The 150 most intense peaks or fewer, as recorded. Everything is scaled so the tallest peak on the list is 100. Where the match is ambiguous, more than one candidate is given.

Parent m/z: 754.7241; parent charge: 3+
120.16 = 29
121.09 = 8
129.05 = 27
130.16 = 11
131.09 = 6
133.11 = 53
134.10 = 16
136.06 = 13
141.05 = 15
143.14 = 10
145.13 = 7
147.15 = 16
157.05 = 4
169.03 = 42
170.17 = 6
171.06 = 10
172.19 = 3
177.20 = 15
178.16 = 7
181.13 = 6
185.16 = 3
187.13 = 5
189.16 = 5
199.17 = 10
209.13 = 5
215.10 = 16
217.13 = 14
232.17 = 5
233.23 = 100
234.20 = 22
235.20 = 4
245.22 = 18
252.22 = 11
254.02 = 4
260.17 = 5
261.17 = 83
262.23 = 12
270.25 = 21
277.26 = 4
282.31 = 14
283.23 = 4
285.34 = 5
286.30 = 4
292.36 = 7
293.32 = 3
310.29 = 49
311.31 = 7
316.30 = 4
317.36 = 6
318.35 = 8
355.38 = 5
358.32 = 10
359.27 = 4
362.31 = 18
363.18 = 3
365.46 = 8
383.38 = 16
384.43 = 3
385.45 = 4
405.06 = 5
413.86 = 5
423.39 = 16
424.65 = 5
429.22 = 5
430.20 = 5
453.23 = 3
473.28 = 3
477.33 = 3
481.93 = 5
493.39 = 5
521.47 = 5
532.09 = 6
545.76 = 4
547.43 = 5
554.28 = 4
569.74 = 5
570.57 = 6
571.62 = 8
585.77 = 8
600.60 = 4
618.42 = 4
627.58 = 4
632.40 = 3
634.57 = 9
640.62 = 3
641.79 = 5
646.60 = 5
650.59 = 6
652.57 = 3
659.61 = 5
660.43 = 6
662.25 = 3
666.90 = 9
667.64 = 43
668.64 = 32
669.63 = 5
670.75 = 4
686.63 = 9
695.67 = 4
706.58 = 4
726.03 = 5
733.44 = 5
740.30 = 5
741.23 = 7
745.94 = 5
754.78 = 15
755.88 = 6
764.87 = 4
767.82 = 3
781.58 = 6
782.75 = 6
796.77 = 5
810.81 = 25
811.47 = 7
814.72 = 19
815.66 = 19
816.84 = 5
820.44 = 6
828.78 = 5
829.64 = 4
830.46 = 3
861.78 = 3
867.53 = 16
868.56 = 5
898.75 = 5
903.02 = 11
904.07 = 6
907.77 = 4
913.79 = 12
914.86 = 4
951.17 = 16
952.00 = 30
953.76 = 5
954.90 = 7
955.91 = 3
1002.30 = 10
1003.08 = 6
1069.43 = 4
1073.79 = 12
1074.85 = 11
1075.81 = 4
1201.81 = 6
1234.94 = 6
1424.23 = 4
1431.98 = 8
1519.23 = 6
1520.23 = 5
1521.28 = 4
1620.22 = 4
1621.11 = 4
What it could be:
1. FLTPAITSDDKC[+57.0215]VFPFIYK: almost certain
Monoisotopic mass: 2261.1442 Da | Error: +2.8 ppm | Share of listed intensity explained: 32% | Order not fixed by the main ion series: F1-L2, P4-I6, T7-D10
Annotated peaks: 147.15 y1, 310.29 y2, 423.39 y3, 570.57 y4, 667.64 y5, 814.72 y6, 913.79 y7, 1073.79 y8, 1201.81 y9, 810.81 y13++, 951.17 y16++, 634.57 y16+++, 261.17 b2, 362.31 b3, 233.23 a2, 120.16 imm F, 136.06 imm Y, 363.18 b3 iso1, 914.86 y7 iso1

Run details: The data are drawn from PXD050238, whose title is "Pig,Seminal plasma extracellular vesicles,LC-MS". The biological source of the sample is Sus scrofa domesticus. Extracellular vesicles isolated from seminal plasma by differential ultracentrifugation and 0.22 µm filtration; lysed in 8 M urea, reduced, alkylated, trypsin-digested by FASP; C18 nano-LC with 12-step separation on Orbitrap Fusion, data-dependent MS/MS. Sample details: strain: Yorkshire; material: seminal plasma extracellular vesicles; extract: ultracentrifugation-isolated vesicles, urea lysis, FASP trypsin digest. Peptides were generated by digestion with trypsin. MS/MS on Orbitrap Fusion, fragmentation by HCD. Expect fragment mass errors of up to 0.5 m/z.